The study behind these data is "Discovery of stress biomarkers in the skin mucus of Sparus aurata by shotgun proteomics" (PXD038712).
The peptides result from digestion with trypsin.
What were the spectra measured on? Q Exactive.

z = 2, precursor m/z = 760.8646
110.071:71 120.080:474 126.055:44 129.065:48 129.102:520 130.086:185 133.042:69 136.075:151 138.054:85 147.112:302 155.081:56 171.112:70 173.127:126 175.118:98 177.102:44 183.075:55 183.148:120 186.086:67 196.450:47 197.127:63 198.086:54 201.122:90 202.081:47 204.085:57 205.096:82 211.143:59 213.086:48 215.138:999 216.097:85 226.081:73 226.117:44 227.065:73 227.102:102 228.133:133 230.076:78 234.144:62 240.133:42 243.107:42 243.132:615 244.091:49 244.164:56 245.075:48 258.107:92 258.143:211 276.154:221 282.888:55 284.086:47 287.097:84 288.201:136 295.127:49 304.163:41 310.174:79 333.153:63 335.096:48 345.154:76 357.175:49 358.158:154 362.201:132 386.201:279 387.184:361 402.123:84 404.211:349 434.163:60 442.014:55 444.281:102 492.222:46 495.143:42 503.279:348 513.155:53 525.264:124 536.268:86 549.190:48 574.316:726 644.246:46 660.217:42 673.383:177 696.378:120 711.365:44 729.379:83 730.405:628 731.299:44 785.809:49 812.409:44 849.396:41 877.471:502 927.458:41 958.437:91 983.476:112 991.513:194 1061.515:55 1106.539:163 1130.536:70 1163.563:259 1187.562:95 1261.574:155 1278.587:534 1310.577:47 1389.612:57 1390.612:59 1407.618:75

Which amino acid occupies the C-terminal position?
The residue is lysine (K).

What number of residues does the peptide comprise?
14 amino acid residues.

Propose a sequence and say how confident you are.
IEDGN(deam)NFGVAVQEK
Certainty: 95%

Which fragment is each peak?
120.080 is imm F, 129.102 is y1-H2O, 130.086 is y1-NH3, 147.112 is y1, 171.112 is internal-VA, 177.102 is internal-FG-CO, 202.081 is internal-N(deam)N-CO, 205.096 is internal-FG, 215.138 is a2, 227.065 is internal-ED-H2O, 228.133 is internal-VQ, 230.076 is internal-N(deam)N, 243.132 is b2, 245.075 is internal-ED, 258.107 is internal-QE, 258.143 is y2-H2O, 276.154 is y2, 287.097 is internal-GN(deam)N, 304.163 is internal-FGV, 357.175 is internal-VQE, 358.158 is b3, 386.201 is y3-H2O, 387.184 is y3-NH3, 402.123 is internal-DGN(deam)N, 404.211 is y3, 434.163 is internal-GN(deam)NF, 503.279 is y4, 574.316 is y5, 644.246 is b6, 673.383 is y6, 730.405 is y7, 877.471 is y8, 991.513 is y9, 1106.539 is y10, 1163.563 is y11, 1278.587 is y12, 1389.612 is y13-H2O, 1390.612 is y13-NH3, 1407.618 is y13

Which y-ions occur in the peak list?
y1, y2, y3, y4, y5, y6, y7, y8, y9, y10, y11, y12 and y13.

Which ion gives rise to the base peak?
What appears at m/z 215.138 is a2, namely the first 2 residues (IE), charge 1+, minus CO.